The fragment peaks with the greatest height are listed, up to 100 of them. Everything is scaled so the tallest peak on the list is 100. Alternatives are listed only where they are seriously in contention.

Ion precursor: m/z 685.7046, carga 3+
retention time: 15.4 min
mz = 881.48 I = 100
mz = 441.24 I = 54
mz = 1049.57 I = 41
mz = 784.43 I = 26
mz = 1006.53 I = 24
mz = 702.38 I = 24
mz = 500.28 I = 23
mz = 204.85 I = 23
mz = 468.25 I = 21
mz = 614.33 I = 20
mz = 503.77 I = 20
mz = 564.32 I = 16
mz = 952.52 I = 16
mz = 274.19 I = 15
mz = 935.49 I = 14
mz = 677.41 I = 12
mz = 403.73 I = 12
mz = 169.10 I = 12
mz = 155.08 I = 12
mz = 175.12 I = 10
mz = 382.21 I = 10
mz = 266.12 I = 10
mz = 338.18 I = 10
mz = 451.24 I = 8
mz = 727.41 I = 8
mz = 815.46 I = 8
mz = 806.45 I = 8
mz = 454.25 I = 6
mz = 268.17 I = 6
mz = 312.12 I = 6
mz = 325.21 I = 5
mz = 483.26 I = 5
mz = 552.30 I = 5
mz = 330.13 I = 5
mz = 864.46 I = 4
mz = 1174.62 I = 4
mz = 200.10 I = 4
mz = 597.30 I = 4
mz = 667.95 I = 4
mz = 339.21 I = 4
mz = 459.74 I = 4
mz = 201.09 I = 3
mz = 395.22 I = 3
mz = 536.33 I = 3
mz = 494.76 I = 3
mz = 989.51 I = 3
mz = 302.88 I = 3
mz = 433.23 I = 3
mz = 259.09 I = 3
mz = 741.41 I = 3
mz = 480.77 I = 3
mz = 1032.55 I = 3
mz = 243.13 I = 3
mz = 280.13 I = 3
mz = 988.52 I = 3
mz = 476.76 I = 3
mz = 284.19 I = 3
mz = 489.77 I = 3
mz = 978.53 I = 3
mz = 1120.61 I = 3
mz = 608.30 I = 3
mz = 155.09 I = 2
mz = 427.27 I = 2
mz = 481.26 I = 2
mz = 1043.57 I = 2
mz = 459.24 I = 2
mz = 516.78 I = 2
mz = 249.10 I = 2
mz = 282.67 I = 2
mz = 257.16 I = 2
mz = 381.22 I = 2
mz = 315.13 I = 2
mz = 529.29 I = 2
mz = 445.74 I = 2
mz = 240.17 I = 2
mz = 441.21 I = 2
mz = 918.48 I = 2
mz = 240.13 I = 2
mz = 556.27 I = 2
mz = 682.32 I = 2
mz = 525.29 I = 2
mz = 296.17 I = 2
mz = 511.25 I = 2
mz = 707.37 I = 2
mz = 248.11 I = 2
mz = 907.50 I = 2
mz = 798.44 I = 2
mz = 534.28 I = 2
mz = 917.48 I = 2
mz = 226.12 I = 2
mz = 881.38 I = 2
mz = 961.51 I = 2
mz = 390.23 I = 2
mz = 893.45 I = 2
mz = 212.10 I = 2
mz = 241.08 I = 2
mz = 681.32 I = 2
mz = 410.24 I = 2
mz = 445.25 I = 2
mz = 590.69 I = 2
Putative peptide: HQK[+57.0215]IIEEAPAPGINPEVR 90%
Modifications: carbamidomethylation on K3
Formula: C90H147N27O28
Cleavages seen: 15 of 17
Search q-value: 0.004
Source protein: Methylcrotonoyl-CoA carboxylase subunit alpha, mitochondrial (Mccc1, Q99MR8)
Position in protein: 278-295
Precursor neutral mass: 2054.092 Da
Ion assignments: 175.12 -> y1, 274.19 -> y2, 500.28 -> y4, 614.33 -> y5, 727.41 -> y6, 784.43 -> y7, 881.48 -> y8, 441.24 -> y8++, 952.52 -> y9, 476.76 -> y9++, 1049.57 -> y10, 525.29 -> y10++, 1120.61 -> y11, 266.12 -> b2, 451.24 -> b3, 564.32 -> b4, 282.67 -> b4++, 677.41 -> b5, 339.21 -> b5++, 806.45 -> b6, 403.73 -> b6++, 935.49 -> b7, 468.25 -> b7++, 1006.53 -> b8, 503.77 -> b8++, 552.30 -> b9++, 1174.62 -> b10, 257.16 -> y2-NH3, 483.26 -> y4-NH3, 597.30 -> y5-NH3, 864.46 -> y8-NH3, 1032.55 -> y10-NH3, 516.78 -> y10-NH3++, 248.11 -> b2-H2O, 249.10 -> b2-NH3, 433.23 -> b3-H2O, 395.22 -> b6-NH3++, 917.48 -> b7-H2O, 459.24 -> b7-H2O++, 459.74 -> b7-NH3++, 988.52 -> b8-H2O, 494.76 -> b8-H2O++, 536.33 -> a4, 907.50 -> a7, 978.53 -> a8, 155.08 -> internal PG, 169.10 -> internal AP, 201.09 -> internal EA, 212.10 -> internal NP, 226.12 -> internal APG, 240.13 -> internal APA, 241.08 -> internal EE-H2O, 243.13 -> internal IE, 259.09 -> internal EE, 268.17 -> internal PGI, 312.12 -> internal EEA-H2O, 330.13 -> internal EEA, 382.21 -> internal PGIN, 427.27 -> internal QK[+57.0215]I, 608.30 -> internal PGINPE, 989.51 -> b8-H2O isotope

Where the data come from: The sample analysed here came from Mus musculus. Conditions of this sample: treatment: anti-MCCA antibody pull-down. enzyme=trypsin. How were the spectra acquired? On Q Exactive, using HCD.